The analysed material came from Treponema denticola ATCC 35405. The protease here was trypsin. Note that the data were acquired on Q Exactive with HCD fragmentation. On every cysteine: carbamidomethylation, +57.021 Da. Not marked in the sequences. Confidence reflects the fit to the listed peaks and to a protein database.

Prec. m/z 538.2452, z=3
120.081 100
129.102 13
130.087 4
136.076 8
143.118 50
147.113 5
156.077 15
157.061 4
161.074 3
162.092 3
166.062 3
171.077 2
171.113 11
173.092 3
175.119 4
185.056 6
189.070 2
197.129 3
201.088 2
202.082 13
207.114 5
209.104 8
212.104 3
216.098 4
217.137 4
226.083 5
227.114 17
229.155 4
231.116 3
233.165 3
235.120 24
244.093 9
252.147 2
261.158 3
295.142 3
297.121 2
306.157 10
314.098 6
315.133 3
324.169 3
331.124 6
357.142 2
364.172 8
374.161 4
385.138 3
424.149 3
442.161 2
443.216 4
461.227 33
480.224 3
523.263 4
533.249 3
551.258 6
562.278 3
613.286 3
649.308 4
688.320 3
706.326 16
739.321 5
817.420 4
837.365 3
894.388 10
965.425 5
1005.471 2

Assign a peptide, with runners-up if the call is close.
GLFSNEAGMGSTPHAH
Reliability: 0.99
Other possibilities: -

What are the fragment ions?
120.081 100 imm F
129.102 13 ?
130.087 4 ?
136.076 8 ?
143.118 50 a2
147.113 5 ?
156.077 15 y1
157.061 4 ?
161.074 3 int. GM-CO
162.092 3 ?
166.062 3 ?
171.077 2 ?
171.113 11 b2
173.092 3 int. EA-CO
175.119 4 ?
185.056 6 ?
189.070 2 int. GM
197.129 3 ?
201.088 2 int. EA
202.082 13 int. SN
207.114 5 ?
209.104 8 y2-H2O
212.104 3 ?
216.098 4 int. NE-CO
217.137 4 ?
226.083 5 int. NE-H2O
227.114 17 y2
229.155 4 ?
231.116 3 y4(2+)
233.165 3 int. LF-CO
235.120 24 int. PH
244.093 9 int. NE
252.147 2 ?
261.158 3 int. LF
295.142 3 ?
297.121 2 int. NEA-H2O
306.157 10 int. PHA
314.098 6 ?
315.133 3 int. NEA
324.169 3 ?
331.124 6 int. SNE
357.142 2 ?
364.172 8 y3
374.161 4 ?
385.138 3 ?
424.149 3 ?
442.161 2 ?
443.216 4 y4-H2O
461.227 33 y4
480.224 3 ?
523.263 4 ?
533.249 3 ?
551.258 6 ?
562.278 3 y5
613.286 3 ?
649.308 4 y6
688.320 3 y7-H2O
706.326 16 y7
739.321 5 ?
817.420 4 ?
837.365 3 y8
894.388 10 y9
965.425 5 y10
1005.471 2 ?

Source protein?
Amino acid carrier family protein (TDE_1259, Q73N96), residues 287 to 302.

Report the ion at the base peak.
What appears at m/z 120.081 is imm F, namely the immonium ion of phenylalanine.